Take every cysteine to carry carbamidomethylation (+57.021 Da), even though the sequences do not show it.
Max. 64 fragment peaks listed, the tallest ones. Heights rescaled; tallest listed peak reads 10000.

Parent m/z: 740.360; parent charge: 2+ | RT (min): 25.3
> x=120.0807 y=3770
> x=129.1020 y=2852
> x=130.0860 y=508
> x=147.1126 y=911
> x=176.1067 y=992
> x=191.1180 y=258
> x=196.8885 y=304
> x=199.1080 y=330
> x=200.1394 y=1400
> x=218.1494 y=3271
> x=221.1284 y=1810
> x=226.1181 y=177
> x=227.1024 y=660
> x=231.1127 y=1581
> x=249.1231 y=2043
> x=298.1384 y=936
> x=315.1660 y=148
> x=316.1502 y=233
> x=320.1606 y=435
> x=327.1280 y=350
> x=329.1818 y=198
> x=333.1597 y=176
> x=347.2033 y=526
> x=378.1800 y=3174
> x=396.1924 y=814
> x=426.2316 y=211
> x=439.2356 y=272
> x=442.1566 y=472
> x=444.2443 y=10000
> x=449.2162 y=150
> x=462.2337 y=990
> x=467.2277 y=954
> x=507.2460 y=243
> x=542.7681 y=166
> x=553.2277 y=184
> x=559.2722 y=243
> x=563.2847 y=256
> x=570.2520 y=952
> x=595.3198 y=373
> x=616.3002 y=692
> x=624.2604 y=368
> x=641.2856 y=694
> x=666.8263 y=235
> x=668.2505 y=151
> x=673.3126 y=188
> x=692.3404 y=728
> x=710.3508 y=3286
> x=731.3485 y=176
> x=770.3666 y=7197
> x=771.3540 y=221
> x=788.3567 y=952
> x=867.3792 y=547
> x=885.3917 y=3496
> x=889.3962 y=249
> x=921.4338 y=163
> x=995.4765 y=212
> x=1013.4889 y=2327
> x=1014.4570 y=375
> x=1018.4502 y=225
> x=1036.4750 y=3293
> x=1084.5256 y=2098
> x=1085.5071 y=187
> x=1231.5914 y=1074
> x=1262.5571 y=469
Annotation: y1+ at 147.1126 | y2+ at 218.1494 | y4+ at 444.2443 | y5+ at 559.2722 | y6+ at 673.3126 | y7+ at 770.3666 | y8+ at 885.3917 | y9+ at 1013.4889 | y9++ at 507.2460 | y10+ at 1084.5256 | y10++ at 542.7681 | y11+ at 1231.5914 | y11++ at 616.3002 | y12++ at 666.8263 | b2+ at 249.1231 | b3+ at 396.1924 | b4+ at 467.2277 | b5+ at 595.3198 | b6+ at 710.3508 | b8+ at 921.4338 | b9+ at 1036.4750 | b11+ at 1262.5571 | y1-H2O+ at 129.1020 | y1-NH3+ at 130.0860 | y2-H2O+ at 200.1394 | y3-H2O+ at 329.1818 | y4-H2O+ at 426.2316 | y8-H2O+ at 867.3792 | y9-H2O+ at 995.4765 | b2-H2O+ at 231.1127 | b3-H2O+ at 378.1800 | b4-H2O+ at 449.2162 | b6-H2O+ at 692.3404 | b9-H2O+ at 1018.4502 | a2+ at 221.1284 | a4+ at 439.2356 | precursor-H2O++ at 731.3485 | internal-PE-CO at 199.1080 | internal-PE at 227.1024 | internal-PEA at 298.1384 | internal-AKD at 315.1660 | internal-TFA at 320.1606 | internal-DPN at 327.1280 | internal-DPND at 442.1566 | internal-FAKD at 462.2337 | internal-PNDPE at 553.2277 | internal-PNDPEA at 624.2604 | imm F at 120.0807
Suggested sequence: FTFAKDPNDPEAK (confident)
Formula: C67H98N16O22
Theoretical neutral mass: 1478.7042 Da
Matched intensity: 91%
Cleavages seen: 11 of 12
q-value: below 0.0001
Protein match: Succinyl-CoA:3-ketoacid-coenzyme A transferase (SMACR_05910, A0A8S8ZW97)
Residues whose order the peaks leave open: P10-E11

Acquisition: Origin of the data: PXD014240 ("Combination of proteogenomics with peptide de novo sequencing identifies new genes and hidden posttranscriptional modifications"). Organism of origin: Sordaria macrospora. The sample: strain: R19027 (wild type); genotype: wild type; genome: PRJNA391581; material: mycelium; time: 7 days; medium: BMM liquid medium; method: trypsin digestion, pH 8. The protease used was trypsin.